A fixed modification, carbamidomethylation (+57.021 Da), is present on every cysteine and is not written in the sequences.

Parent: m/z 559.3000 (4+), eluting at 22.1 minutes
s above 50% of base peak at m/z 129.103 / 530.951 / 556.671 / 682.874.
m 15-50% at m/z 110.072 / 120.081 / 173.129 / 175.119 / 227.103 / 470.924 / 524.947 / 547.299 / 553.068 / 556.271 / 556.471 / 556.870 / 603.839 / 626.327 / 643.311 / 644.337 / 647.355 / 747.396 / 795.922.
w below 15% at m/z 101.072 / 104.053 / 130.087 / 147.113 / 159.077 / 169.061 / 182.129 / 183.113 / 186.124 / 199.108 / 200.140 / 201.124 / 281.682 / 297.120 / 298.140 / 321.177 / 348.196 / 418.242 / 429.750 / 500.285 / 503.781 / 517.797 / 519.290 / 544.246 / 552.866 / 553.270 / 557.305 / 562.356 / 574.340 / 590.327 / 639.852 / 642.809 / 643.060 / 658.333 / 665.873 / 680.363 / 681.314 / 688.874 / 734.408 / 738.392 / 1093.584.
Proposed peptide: GKGGVTGSPEASISGSKGDLKSSK
How sure: probable
Mods: none; Formula: C92H160N28O36; Theoretical neutral mass: 2233.1550 Da; Precursor error: +7.1 ppm; Share of listed intensity explained: 55%; Bond coverage: 14 of 23; Protein match: Neuroblast differentiation-associated protein AHNAK (AHNAK, Q09666); Order not shown by the fragments: G1-K2, G3-T6, G15-K17, G18-D19, L20-K21
Peak labels: y1-H2O 129.103, y16³⁺ 530.951, y14²⁺ 682.874, y16²⁺ 795.922, y11²⁺ 547.299, b8 644.337, y13²⁺ 647.355, y15²⁺ 747.396, internal PE 227.103, internal VT-CO 173.129, b8-H2O 626.327, y12²⁺ 603.839, internal PE-CO 199.108, y1 147.113, b7 557.305, b2 186.124, y15-H2O²⁺ 738.392, y3 321.177, y7 734.408, y10²⁺ 503.781, internal VT 201.124, y5 562.356, y5²⁺ 281.682, internal VT-H2O 183.113, y1-NH3 130.087, b6 500.285, y11 1093.584, internal PEA 298.140, internal TG 159.077

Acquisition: In terms of species, the sample is from Homo sapiens. The sample: strain: K562; material: cytoplasmic fraction; extract: total protein; method: nanoLC-MS/MS Q Exactive Plus, data-dependent; fraction: unfractionated. Digestion protease: trypsin. Dissociation method: HCD.